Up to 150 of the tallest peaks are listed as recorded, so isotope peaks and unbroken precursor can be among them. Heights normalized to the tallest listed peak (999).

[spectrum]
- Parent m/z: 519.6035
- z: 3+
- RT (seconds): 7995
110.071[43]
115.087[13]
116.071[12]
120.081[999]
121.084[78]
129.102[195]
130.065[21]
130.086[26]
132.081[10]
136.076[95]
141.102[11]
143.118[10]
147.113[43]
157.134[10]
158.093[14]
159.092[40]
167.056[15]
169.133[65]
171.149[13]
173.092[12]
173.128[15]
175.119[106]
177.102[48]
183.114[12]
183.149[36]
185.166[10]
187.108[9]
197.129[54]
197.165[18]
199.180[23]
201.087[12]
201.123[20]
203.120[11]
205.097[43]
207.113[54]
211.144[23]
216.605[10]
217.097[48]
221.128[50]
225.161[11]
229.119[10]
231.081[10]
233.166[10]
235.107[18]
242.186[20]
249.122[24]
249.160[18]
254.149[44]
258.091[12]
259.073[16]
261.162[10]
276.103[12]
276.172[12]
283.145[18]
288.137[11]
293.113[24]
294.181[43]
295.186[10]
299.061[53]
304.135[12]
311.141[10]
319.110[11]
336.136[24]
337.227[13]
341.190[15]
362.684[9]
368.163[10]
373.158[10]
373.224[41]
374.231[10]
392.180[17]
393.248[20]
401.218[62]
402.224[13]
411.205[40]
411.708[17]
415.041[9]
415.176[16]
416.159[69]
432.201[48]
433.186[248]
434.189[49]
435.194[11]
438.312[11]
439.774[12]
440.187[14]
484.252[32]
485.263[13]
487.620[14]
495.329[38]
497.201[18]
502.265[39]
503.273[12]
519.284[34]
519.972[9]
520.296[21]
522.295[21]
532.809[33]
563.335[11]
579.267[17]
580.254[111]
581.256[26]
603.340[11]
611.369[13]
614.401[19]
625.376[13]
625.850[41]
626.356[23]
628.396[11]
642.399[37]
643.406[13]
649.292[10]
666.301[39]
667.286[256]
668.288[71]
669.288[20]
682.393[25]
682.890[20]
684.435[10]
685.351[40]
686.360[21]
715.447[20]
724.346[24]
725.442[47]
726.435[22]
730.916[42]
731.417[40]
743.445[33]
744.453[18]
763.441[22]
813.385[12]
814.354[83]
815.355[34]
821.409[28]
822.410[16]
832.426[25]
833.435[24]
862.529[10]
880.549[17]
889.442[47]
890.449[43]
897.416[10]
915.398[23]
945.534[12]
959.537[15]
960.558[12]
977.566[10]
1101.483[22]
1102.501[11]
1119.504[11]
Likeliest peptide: unknown
Precursor neutral mass: 1555.789 Da

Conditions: The sample was prepared from Mus musculus. Experimental condition: genotype: wild type. Digestion enzyme: trypsin. The measurements used Q Exactive Plus as the mass spectrometer and HCD for fragmentation.